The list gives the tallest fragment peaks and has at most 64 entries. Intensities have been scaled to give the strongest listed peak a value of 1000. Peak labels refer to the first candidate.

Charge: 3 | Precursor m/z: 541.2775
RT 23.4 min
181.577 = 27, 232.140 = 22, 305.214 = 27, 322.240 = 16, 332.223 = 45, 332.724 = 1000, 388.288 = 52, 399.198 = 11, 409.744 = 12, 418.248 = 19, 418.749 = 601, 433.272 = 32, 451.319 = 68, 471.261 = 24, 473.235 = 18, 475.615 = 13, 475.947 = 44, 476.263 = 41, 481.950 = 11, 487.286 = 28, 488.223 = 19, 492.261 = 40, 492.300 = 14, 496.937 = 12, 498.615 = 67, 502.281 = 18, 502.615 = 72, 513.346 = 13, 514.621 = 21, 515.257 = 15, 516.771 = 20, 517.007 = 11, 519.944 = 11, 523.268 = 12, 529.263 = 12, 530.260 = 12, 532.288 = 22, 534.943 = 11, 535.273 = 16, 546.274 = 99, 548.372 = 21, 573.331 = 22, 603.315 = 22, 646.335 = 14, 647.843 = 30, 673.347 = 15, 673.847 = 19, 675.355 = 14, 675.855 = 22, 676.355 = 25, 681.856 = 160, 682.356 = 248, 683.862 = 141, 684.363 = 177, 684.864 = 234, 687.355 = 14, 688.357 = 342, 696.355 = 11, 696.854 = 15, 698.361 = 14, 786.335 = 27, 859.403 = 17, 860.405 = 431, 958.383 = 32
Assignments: 451.319: y(1), 332.724: y(3)++, 418.749: y(5)++, 476.263: y(6)++, 433.272: b(1), 786.335: b(4), 958.383: b(6), 409.744: y(5)-H2O++, 487.286: b(2)-NH3, 573.331: b(3)-H3PO4, 688.357: b(4)-H3PO4, 860.405: b(6)-H3PO4, 535.273: prec-H2O+++, 305.214: tag ion
Candidate peptides: {"(tmtpro)-QAS(ph)DGDGRK(tmtpro)": 0.99}
PTMs: a TMTpro tag on the N-terminus, phosphorylation on S3 and a TMTpro tag on K9; Matched intensity: 57%; Bond coverage: 5 of 8; Protein match: Junctional cadherin 5-associated protein (Jcad, Q5DTX6); Position in protein: 191-199; Neutral mass: 1620.811 Da; Order taken from the database: A2-S3, G5-D6, G7-R8

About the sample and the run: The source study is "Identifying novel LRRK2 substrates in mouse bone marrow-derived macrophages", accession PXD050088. Species of origin: Mus musculus. Sample conditions: material: bone marrow-derived macrophages. Protease used: trypsin. The fragmentation method was CID, and the measurements were made on Orbitrap Eclipse.